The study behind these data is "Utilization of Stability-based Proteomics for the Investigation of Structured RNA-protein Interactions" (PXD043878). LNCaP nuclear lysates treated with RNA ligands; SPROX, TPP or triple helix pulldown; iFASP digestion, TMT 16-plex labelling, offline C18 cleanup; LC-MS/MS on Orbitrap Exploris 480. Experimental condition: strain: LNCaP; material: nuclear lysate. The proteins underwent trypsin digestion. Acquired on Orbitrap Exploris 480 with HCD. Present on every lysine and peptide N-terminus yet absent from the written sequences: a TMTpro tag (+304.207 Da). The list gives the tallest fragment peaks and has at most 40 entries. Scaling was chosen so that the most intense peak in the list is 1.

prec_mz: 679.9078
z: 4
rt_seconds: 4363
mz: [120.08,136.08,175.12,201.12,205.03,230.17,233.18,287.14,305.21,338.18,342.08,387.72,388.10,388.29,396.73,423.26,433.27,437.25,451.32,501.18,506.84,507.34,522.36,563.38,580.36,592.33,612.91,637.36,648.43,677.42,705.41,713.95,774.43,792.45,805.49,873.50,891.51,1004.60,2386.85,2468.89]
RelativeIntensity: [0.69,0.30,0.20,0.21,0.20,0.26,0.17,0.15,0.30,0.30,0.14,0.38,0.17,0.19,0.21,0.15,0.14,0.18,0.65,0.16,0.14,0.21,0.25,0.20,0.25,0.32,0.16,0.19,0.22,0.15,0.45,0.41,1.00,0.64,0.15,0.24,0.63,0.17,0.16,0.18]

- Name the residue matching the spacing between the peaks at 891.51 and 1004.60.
  The interval measures 113.09 and matches leucine or isoleucine (L/I), residue mass 113.08.

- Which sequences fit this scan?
  TEGLSVLSQAMAVIKEK
Estimated probability: 0.99

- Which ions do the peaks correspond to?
  451.32 is y1; 580.36 is y2; 506.84 is y3^2; 563.38 is y4^2; 612.91 is y5^2; 648.43 is y6^2; 713.95 is y7^2; 592.33 is b3; 705.41 is b4; 792.45 is b5; 891.51 is b6; 1004.60 is b7; 774.43 is b5-18; 873.50 is b6-18; 677.42 is a4; 201.12 is internal LS; 287.14 is internal SQA; 305.21 is whole tag

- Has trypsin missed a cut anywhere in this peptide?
  Missed cleavage count: 1; located after K15.

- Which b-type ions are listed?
  b3, b4, b5, b6 and b7.

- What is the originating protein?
  Eukaryotic translation initiation factor 2 subunit 1 (EIF2S1, P05198), residues 245 to 261.

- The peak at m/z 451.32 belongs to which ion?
  That peak, m/z 451.32, is y1: the last residue (K), charge 1+.